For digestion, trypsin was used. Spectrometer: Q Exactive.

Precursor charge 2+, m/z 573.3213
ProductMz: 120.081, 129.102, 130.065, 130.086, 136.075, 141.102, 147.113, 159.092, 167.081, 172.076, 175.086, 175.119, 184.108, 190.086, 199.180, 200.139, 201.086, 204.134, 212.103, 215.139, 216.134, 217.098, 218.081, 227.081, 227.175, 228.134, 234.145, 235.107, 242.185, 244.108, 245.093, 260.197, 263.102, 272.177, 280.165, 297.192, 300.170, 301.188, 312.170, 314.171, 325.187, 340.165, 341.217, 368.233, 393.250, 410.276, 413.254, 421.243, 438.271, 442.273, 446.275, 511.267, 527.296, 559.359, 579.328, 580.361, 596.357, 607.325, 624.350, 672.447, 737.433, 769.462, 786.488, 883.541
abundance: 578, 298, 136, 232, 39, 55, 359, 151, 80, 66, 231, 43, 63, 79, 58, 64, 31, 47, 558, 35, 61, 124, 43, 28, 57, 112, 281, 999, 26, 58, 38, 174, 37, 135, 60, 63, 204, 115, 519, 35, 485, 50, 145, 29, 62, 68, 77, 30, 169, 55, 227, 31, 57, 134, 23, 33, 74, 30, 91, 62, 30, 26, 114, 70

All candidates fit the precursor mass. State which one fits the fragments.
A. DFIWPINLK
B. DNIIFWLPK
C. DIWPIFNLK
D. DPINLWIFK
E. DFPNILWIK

Option E, DFPNILWIK. Per candidate, the matched b and y ions number 5 for A, 1 for B, 2 for C, 1 for D and 9 for E.

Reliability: 99%
Assigned peaks:
y1: 147.113
y2: 260.197
y3: 446.275
y4: 559.359
y5: 672.447
y6: 786.488
y7: 883.541
y7^2+: 442.273
b2: 263.102
y1-H2O: 129.102
y1-NH3: 130.086
y2-H2O: 242.185
y6-NH3: 769.462
b2-H2O: 245.093
a2: 235.107
int. PNI: 325.187
int. NIL: 341.217
int. ILW: 413.254
int. PNIL: 438.271
int. NILW: 527.296
int. PNILW: 624.350
int. PNILWI: 737.433
Imm-F: 120.081
Imm-W: 159.092